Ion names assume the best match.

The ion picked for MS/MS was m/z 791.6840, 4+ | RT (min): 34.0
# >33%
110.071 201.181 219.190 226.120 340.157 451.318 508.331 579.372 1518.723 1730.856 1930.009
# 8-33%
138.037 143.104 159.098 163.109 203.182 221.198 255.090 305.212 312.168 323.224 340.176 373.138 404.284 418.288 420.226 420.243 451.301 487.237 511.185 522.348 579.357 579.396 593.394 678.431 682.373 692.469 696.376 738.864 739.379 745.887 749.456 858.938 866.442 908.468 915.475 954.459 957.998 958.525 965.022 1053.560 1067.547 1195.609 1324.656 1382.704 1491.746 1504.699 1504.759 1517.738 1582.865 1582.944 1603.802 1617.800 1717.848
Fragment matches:
y1 +K[iTRAQ8plex]	451.318
y2 +A	522.348
y3 +A	593.394
y4 +V	692.469
b1 +[iTRAQ8plex]-V	404.284
b3 +YD	682.373
b6 +EEL	1053.560
b10	1504.699
b11 +V	1603.802
b12^2 +L	858.938
b13^2 +V	908.468
b14^2 +V	957.998
H immonium	110.071
cleaved tag	305.212
ID: [iTRAQ8plex]-VYDEELQEGHVLVVPQNFAVAAK[iTRAQ8plex]
Confidence: 99%
Alternative assignments: none
Modifications: an iTRAQ 8-plex tag on the N-terminus and an iTRAQ 8-plex tag on K23; Calculated monoisotopic mass: 3162.7175 Da; Precursor error: -3.3 ppm; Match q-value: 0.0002; Neutral mass: 3162.707 Da; Residues the ladder does not order: Y2-D3, E4-L6, Q7-H10, P15-A19

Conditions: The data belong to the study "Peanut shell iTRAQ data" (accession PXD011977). Organism: Arachis hypogaea. Sample details: run type: fraction series; material: shell; extract: high-pH reversed-phase peptide fraction; itraq channels: mixed treatment conditions. The peptides come from proteins digested with trypsin. Instrument | TripleTOF 5600.